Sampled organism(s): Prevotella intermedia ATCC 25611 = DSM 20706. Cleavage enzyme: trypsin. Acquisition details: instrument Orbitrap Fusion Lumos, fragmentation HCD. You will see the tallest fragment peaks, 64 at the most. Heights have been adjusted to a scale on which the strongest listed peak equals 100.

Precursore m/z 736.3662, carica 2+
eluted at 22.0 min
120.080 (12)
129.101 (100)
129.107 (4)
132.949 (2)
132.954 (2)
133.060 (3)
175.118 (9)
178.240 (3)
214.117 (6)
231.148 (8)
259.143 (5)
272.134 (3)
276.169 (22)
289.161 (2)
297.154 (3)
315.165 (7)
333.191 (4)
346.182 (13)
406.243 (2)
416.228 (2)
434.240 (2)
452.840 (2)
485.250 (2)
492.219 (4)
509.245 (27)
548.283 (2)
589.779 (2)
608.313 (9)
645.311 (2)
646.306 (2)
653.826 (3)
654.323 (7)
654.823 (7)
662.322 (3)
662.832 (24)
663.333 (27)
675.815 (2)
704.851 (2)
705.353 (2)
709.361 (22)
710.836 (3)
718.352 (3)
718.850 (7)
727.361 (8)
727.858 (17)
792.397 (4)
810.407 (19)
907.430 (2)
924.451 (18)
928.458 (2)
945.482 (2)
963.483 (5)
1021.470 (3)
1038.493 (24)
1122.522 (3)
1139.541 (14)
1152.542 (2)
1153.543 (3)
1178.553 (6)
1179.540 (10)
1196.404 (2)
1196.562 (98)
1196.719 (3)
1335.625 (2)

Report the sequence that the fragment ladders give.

For the precursor at m/z 736.3662 in charge state 2+, the neutral mass is 1470.718 Da.

y series, read from the C-terminus, starting from water plus a proton (19.018):
y1 175.118: +156.100 = R
y2 289.161: +114.043 = N
y3 346.182: +57.021 = G
y4 509.245: +163.063 = Y
y5 608.313: +99.068 = V
y6 709.361: +101.048 = T
y7 810.407: +101.046 = T
y8 924.451: +114.044 = N
y9 1038.493: +114.042 = N
y10 1139.541: +101.048 = T
y11 1196.562: +57.021 = G
Difference between MH+ and the last y ion: 275.16 = a gap (could be F + K, in either order)

The b series is read from the N-terminus and starts from a proton (1.007):
b2 276.169: +275.162 = a gap (could be F + K, in either order)
b3 333.191: +57.022 = G
b4 434.240: +101.049 = T
b5 548.283: +114.043 = N
b6 662.322: +114.039 = N
b 963.483: +301.161 = residues left unassigned

Result: [275.162]GTNNTTVYGNR, incomplete where a mass is shown.

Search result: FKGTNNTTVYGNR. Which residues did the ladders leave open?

275.162 Da is FK, whose residues add up to 275.163.
Peptide mass: 1470.722 Da (calculated).

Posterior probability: 99%
Labelled peaks: 175.118: y1; 289.161: y2; 346.182: y3; 509.245: y4; 608.313: y5; 709.361: y6; 810.407: y7; 924.451: y8; 1038.493: y9; 1139.541: y10; 1196.562: y11; 662.832: y12++; 276.169: b2; 333.191: b3; 434.240: b4; 548.283: b5; 662.322: b6; 963.483: b9; 272.134: y2-NH3; 492.219: y4-NH3; 792.397: y7-H2O; 907.430: y8-NH3; 1021.470: y9-NH3; 1122.522: y10-NH3; 1178.553: y11-H2O; 1179.540: y11-NH3; 589.779: y11-H2O++; 653.826: y12-H2O++; 654.323: y12-NH3++; 259.143: b2-NH3; 416.228: b4-H2O; 945.482: b9-H2O; 406.243: a4; 727.361: prec-H2O++; 727.858: prec-NH3++; 120.080: Imm-F; 654.823: y12-NH3++ isotope; 663.333: y12++ isotope